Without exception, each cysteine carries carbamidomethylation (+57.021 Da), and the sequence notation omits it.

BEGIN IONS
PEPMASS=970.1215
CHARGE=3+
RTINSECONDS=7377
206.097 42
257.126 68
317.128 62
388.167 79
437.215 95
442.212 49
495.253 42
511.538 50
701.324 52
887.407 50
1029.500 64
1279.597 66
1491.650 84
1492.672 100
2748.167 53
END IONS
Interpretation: MGQAVPAPTGAPPGGQPDYSAAWAEYYR [tentative, 60%]
Annotated peaks:
437.215 → PPGGQ internal
1491.650 → y12
388.167 → b4
257.126 → GQA internal
1279.597 → y10
317.128 → b3
701.324 → y5
887.407 → y6

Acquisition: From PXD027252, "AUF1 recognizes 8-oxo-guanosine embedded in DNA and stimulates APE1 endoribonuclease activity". The sample under study is from Homo sapiens. Proteolysis: trypsin. Fragmentation was carried out by HCD, with Q Exactive as the instrument.